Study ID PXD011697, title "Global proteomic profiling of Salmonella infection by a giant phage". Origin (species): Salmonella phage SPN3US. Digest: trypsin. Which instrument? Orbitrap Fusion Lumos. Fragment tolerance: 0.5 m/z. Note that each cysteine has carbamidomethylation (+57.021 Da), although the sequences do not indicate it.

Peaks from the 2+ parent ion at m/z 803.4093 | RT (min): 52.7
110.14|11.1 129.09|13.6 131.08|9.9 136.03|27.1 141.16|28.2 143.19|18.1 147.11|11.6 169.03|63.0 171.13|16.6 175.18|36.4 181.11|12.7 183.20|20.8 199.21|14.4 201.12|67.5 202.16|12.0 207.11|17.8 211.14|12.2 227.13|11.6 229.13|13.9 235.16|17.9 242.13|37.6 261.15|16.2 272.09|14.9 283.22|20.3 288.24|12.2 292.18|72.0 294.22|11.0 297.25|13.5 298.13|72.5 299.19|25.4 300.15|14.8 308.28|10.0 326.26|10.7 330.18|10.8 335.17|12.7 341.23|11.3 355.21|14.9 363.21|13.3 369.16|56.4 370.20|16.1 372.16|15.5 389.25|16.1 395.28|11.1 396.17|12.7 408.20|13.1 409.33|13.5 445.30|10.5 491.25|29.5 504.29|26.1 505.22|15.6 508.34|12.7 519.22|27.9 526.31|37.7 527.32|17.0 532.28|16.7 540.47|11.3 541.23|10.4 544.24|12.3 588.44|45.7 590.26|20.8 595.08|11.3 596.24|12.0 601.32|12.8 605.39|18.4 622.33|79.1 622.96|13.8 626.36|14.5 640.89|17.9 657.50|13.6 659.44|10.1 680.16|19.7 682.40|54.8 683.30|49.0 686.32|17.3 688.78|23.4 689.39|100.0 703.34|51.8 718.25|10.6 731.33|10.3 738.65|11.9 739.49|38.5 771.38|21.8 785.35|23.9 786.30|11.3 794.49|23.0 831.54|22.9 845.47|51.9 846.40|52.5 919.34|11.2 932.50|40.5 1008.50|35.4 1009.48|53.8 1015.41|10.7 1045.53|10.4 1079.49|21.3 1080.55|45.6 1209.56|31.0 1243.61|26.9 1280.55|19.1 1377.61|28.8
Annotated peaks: {"a3": 298.13, "a2": 201.12, "y6": 682.40, "y7": 845.47, "y4": 526.31, "y1": 175.18, "y8": 1008.50, "Imm-Y": 136.03, "b10 or y9": 1079.49, "y4 M+1": 527.32, "y3": 389.25, "b2": 229.13, "y4-H2O or b5-H2O": 508.34, "y2": 288.24, "b2-H2O": 211.14, "y9^2+": 540.47, "Imm-H": 110.14, "b3": 326.26}
Match: EVPAEAYYGVHTLR with an M+1 precursor
Conf.: probable
Alternative assignments: nothing close
Modified residues: none | Molecular formula: C73H109N19O22 | Explained intensity: 22% | Observed mass: 1604.804 Da (M+1 peak) | Stretches of unproven order: E1-V2, A4-E5, G9-V10